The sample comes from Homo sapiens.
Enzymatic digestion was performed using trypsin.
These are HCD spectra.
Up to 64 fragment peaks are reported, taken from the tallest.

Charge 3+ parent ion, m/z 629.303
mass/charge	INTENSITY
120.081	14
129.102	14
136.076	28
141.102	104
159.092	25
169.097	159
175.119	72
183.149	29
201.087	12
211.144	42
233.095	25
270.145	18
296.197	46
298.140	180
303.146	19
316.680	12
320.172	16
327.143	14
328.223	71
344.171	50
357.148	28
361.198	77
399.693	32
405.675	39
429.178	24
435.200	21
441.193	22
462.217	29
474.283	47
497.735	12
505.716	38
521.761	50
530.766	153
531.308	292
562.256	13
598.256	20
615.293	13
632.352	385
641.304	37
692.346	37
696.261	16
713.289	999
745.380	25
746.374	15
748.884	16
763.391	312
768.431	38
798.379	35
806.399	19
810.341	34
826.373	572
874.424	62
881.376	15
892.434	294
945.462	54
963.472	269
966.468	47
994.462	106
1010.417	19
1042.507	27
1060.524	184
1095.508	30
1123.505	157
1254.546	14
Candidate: YRN(+0.98)YDIPAEMTGLWR [high]
Modified residues: deamidation on N3
Share of listed intensity explained: 90%
From protein: Chloride intracellular channel protein 5 (CLIC5, Q9NZA1)
Protein positions: 361-375
Peaks accounted for: y1 at 175.119, y2 at 361.198, y3 at 474.283, y4 at 531.308, y5 at 632.352, y5++ at 316.680, y6 at 763.391, y7 at 892.434, y8 at 963.472, y9 at 1060.524, y9++ at 530.766, b2 at 320.172, b3 at 435.200, b4 at 598.256, b5 at 713.289, b5++ at 357.148, b6 at 826.373, b7++ at 462.217, b8 at 994.462, b8++ at 497.735, b9 at 1123.505, b9++ at 562.256, b10 at 1254.546, y2-NH3 at 344.171, y6-H2O at 745.380, y7-H2O at 874.424, y8-H2O at 945.462, y9-H2O at 1042.507, y9-H2O++ at 521.761, b2-NH3 at 303.146, b5-NH3 at 696.261, a6 at 798.379, a8 at 966.468, a9 at 1095.508, internal-PA-CO at 141.102, internal-PA at 169.097, internal-IP-CO at 183.149, internal-AE at 201.087, internal-IP at 211.144, internal-MT at 233.095, internal-PAE at 298.140, internal-PAEM at 429.178, immonium Y at 136.076, immonium W at 159.092